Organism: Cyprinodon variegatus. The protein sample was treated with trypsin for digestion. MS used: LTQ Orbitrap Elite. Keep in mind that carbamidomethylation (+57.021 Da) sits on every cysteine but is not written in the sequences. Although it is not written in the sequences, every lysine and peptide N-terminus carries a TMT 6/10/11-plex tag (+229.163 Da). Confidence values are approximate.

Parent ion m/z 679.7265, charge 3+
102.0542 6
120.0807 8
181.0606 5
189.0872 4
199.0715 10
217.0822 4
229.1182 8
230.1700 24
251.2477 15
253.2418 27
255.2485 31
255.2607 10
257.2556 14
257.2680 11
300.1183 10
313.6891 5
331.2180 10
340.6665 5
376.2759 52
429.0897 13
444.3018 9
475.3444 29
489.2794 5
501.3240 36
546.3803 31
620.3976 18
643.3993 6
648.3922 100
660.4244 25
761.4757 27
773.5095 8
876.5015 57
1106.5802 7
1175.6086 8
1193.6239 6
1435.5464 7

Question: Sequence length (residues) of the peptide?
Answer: A total of 15 residues.

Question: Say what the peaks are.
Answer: Imm-E at 102.0542, Imm-F at 120.0807, int DT-CO at 189.0872, int DT-H2O at 199.0715, int DT at 217.0822, int ID at 229.1182, tag ion at 230.1700, b(1) at 331.2180, y(1) at 376.2759, b(2) at 444.3018, y(2) at 475.3444, b(3) at 501.3240, y(3) at 546.3803, a(4) at 620.3976, y(4)-NH3 at 643.3993, b(4) at 648.3922, y(4) at 660.4244, b(5) at 761.4757, y(5) at 773.5095, b(6) at 876.5015, b(9)-H2O at 1175.6086, b(9) at 1193.6239

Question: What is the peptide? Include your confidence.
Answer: TLGFIDTESALNAVK (secure)

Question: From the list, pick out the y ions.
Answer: y1, y2, y3, y4 and y5.

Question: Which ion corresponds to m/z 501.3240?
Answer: The ion b(3) accounts for m/z 501.3240: the first 3 residues (TLG), charge 1+.